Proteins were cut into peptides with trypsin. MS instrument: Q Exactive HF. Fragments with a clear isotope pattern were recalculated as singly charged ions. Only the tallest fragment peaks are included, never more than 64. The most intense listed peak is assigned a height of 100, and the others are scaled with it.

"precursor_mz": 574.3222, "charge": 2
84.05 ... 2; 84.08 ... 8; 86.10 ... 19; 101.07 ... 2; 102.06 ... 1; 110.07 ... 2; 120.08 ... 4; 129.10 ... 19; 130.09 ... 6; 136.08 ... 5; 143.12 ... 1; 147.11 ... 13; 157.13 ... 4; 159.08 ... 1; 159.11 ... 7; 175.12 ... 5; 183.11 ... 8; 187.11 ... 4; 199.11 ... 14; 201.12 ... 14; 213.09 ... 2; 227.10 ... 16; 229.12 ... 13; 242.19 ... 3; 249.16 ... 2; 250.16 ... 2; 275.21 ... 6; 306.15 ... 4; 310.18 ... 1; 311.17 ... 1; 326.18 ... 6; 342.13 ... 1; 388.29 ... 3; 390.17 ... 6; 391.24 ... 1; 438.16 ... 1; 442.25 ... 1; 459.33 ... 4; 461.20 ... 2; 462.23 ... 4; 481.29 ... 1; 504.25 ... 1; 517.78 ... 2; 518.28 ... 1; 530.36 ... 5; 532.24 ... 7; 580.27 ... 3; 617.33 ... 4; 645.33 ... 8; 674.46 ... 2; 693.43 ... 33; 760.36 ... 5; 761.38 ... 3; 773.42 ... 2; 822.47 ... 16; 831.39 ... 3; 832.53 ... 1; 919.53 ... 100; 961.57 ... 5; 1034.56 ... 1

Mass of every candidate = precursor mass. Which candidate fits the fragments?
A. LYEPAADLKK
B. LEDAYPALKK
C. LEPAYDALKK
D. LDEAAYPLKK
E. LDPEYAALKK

Option E, LDPEYAALKK. Matches (b and y ions) = 7 for A, 7 for B, 7 for C, 8 for D and 12 for E.

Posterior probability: 99%
Marked peaks:
mz,ion
84.05,immonium E-H2O
84.08,immonium K-NH3
86.10,immonium L/I
102.06,immonium E
129.10,y1-H2O
130.09,y1-NH3
136.08,immonium Y
147.11,y1
199.11,int. PE-CO
201.12,a2
213.09,int. DP
227.10,int. PE
229.12,b2
242.19,int. LK
275.21,y2
306.15,int. YAA
342.13,int. DPE
388.29,y3
390.17,int. PEY
459.33,y4
461.20,int. PEYA
517.78,y9 2+
530.36,y5
532.24,int. PEYAA
645.33,int. PEYAAL
693.43,y6
760.36,b7
822.47,y7
919.53,y8
1034.56,y9